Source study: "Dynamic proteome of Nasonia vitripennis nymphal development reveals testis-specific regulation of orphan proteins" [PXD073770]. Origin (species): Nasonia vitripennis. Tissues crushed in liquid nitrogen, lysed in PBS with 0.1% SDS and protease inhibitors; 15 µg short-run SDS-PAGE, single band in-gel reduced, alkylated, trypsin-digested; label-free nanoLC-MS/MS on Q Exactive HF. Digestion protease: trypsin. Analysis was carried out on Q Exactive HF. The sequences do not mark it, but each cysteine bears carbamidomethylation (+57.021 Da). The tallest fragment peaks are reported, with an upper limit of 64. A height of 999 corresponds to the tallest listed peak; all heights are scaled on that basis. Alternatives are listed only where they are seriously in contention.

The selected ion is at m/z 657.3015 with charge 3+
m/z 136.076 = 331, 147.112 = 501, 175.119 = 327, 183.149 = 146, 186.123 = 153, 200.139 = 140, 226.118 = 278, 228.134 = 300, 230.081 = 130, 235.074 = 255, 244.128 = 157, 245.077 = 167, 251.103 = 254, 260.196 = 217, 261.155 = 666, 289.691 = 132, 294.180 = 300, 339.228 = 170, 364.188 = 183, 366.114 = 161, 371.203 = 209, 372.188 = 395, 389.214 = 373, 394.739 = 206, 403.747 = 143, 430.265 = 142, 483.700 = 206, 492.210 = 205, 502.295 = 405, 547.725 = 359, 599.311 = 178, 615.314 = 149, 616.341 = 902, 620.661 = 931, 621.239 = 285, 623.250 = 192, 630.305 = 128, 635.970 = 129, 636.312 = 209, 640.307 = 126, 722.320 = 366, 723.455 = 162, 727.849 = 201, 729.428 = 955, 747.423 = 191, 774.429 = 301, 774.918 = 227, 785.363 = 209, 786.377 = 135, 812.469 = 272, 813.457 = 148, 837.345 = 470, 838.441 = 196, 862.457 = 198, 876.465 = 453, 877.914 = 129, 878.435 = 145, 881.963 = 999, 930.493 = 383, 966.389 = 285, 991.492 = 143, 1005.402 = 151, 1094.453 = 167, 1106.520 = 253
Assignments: 729.43 y6, 616.34 y5, 261.16 y2, 147.11 y1, 837.35 b7, 876.47 y7, 502.30 y4, 372.19 y3-NH3, 389.21 y3, 722.32 b6, 547.73 b9^2+, 228.13 int. LN, 621.24 b10^2+, 966.39 b8, 235.07 b2, 371.20 y3-H2O, 483.70 b8^2+, 623.25 b5, 599.31 y5-NH3, 1094.45 b9, 245.08 int. DE, 366.11 b3, 244.13 y2-NH3, 200.14 int. LN-CO, 635.97 parent-CH4SO^3+
Match: M[+15.9949]SMKEVDEQM[+15.9949]LNIQNK, 85%
Elemental formula: C79H136N22O30S3; Calculated mass: 1968.8955 Da; Precursor mass error: -6.5 ppm; Cleavages seen: 13 of 15; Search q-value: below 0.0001; Neutral mass: 1968.883 Da; Stretches of unproven order: M1-S2, K4-E5